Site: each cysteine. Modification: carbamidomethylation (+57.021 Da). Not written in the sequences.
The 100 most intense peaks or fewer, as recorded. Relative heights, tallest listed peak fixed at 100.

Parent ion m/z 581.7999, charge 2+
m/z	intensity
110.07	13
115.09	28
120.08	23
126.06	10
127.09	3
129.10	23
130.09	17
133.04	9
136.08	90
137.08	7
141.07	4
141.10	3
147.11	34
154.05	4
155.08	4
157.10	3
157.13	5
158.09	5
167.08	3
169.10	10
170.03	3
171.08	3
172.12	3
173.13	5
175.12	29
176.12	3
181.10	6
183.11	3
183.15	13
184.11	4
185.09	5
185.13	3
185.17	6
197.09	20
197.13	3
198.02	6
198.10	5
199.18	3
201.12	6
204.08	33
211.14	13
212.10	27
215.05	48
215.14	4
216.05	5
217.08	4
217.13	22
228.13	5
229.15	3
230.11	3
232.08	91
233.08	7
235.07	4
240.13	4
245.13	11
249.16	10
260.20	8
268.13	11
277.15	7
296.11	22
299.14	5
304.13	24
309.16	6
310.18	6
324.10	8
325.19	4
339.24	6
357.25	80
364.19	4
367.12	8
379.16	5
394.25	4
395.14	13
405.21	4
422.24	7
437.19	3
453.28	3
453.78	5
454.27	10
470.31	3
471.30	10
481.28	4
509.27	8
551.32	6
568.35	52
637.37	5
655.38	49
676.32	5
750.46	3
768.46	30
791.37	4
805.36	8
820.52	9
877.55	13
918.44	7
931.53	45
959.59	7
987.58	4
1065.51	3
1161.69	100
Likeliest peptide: ACYLSPNPLK
ID confidence: 99%
Theoretical neutral mass: 1161.5852 Da
Precursor mass error: +0.0 ppm
Matched intensity: 58%
Order not fixed by the main ion series: A1-C2
Assignments: 232.08 is b2+, 136.08 is Y immonium, 357.25 is y3+, 568.35 is y5+, 655.38 is y6+, 931.53 is y8+, 147.11 is y1+, 204.08 is a2+, 768.46 is y7+, 212.10 is internal PN, 129.10 is y1-H2O+, 296.11 is internal CY-CO, 130.09 is y1-NH3+, 183.15 is internal PL-CO, 395.14 is b3+, 211.14 is internal PL, 471.30 is y4+, 249.16 is internal YL-CO, 454.27 is y4-NH3+, 133.04 is C(cam) immonium, 324.10 is internal CY, 260.20 is y2+, 277.15 is internal YL, 233.08 is b2+ isotope, 137.08 is Y immonium isotope, 422.24 is internal PNPL, 551.32 is y5-NH3+, 339.24 is y3-H2O+, 201.12 is internal LS, 309.16 is internal PNP, 185.09 is internal SP, 637.37 is y6-H2O+, 299.14 is internal SPN, 173.13 is internal LS-CO, 364.19 is internal YLS, 184.11 is internal PN-CO, 325.19 is internal NPL, 437.19 is internal CYL, 157.10 is internal SP-CO, 167.08 is internal SP-H2O, 453.28 is y4-H2O+, 183.11 is internal LS-H2O

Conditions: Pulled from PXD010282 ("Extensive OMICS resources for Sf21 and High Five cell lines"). Species listed for the study: Spodoptera frugiperda and Trichoplusia ni. For digestion, trypsin was used. Fragment peaks have been charge-reduced to 1+ wherever their charge could be determined.